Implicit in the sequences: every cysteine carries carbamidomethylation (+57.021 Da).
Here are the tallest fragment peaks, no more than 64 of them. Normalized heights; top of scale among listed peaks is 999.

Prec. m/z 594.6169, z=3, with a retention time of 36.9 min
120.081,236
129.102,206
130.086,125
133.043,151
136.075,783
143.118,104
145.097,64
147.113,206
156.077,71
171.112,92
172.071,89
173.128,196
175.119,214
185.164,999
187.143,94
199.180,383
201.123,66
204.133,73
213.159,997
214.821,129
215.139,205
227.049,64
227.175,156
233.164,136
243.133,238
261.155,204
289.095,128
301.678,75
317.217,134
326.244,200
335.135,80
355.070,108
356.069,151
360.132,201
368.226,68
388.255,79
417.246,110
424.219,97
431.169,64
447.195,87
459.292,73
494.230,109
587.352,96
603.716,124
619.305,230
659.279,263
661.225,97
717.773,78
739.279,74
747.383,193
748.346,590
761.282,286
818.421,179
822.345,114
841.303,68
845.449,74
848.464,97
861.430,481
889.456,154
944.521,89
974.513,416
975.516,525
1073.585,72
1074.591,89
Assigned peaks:
129.102	y1-H2O+
130.086	y1-NH3+
133.043	a1+
136.075	Imm-Y
147.113	y1+
289.095	b2+
317.217	y3+
360.132	b3+
388.255	y4+
431.169	internal AACQ
459.292	y5+
587.352	y6+
659.279	b6+
747.383	y7+
818.421	y8+
822.345	b7+
889.456	y9+
Best candidate: CQALADYAAACQAAGIK (confidence 99%)
Modified residues: only the fixed ones | Formula: C74H120N22O25S2 | Precursor mass error: +2.9 ppm | Bond coverage: 12 of 16 | Protein: Mucin-2 (Fcgbpl1, E9PVG8) | Organism: Mus musculus | Neutral mass: 1780.829 Da | Specificity: one end was not made by the enzyme | Order taken from the database: C1-Q2, L4-D6, G15-I16

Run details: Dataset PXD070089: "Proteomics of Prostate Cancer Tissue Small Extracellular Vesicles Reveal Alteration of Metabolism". Species of origin: Mus musculus. Protease: trypsin. Setup: Q Exactive HF, HCD.